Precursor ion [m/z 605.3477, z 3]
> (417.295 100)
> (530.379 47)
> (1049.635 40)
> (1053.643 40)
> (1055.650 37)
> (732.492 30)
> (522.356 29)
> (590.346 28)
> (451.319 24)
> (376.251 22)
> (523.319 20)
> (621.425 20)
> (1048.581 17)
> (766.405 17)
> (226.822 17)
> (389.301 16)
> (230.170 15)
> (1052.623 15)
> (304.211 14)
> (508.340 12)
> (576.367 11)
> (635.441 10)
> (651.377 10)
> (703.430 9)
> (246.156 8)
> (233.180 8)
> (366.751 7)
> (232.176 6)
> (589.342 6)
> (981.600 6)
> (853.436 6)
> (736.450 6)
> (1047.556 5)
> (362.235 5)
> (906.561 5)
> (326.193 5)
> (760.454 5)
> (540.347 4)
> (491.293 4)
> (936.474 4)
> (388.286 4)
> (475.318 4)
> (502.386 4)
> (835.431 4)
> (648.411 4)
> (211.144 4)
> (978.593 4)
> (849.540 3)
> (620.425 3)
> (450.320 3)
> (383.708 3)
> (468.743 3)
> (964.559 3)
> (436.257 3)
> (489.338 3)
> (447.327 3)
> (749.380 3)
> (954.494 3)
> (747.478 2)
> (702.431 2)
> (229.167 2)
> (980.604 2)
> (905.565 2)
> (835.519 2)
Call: [TMTpro]-AFQDSTQPLAK[TMTpro]
Posterior probability: 0.85
Not ruled out: [TMTpro]-AFQDSTQPIAK[TMTpro] (confidence 0.10)
Mods: a TMTpro tag on the N-terminus and a TMTpro tag on K11
Formula: C69[13C]14H134N16[15N]4O24
Calculated monoisotopic mass: 1813.0231 Da
Mass error: -1.0 ppm
Matched intensity: 24%
Cleavages seen: 9 of 10
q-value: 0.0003
Protein match: General secretion pathway protein D (gspD, Q6MMM9)
Residues: 630-640
Species: Bdellovibrio bacteriovorus
Fragment ions, assuming the first: y4^2+ = 366.75 | b1 = 376.25 | y1 = 451.32 | y2 = 522.36 | b2 = 523.32 | y3 = 635.44 | b3 = 651.38 | y4 = 732.49 | b4-17 = 749.38 | b4 = 766.41 | b5-18 = 835.43 | b5 = 853.44 | b6-18 = 936.47

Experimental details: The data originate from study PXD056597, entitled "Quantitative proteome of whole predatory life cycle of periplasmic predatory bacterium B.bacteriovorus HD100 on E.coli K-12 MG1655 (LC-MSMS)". The sample was prepared from Bdellovibrio bacteriovorus HD100. Sample details: strain: HD100 and K-12 MG1655; material: cell pellet; genotype: wild type; medium: Ca/HEPES buffer. Digestion of the proteins employed trypsin. The instrument in this experiment was Orbitrap Fusion Lumos.